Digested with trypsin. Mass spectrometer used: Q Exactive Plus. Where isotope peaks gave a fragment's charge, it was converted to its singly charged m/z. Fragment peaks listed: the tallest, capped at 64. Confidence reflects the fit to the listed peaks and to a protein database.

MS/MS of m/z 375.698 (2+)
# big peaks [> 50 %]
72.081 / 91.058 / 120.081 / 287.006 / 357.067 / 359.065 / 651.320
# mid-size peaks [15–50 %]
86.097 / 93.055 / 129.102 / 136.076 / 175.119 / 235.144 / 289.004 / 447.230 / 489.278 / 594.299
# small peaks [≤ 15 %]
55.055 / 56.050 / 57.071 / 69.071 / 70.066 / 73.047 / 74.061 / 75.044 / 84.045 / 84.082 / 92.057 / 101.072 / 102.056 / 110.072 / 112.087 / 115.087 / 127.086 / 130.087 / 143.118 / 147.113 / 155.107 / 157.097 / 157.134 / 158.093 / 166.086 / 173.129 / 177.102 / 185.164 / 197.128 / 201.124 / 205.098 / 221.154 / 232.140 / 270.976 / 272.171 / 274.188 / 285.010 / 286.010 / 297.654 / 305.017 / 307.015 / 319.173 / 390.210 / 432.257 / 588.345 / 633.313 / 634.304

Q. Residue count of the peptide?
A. Residues: 8.

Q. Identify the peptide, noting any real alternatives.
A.
1. VGFGASGR - almost certain, 99%

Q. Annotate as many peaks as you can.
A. imm V 72.081, imm R-NH3 112.087, imm F 120.081, a_2 129.102, b_2 157.097, y_1-NH3 158.093, y_1 175.119, y_2 232.140, y_6++ 297.654, y_3 319.173, y_4 390.210, y_5 447.230, y_6 594.299, y_7-H2O 633.313, y_7 651.320

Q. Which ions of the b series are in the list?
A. b2.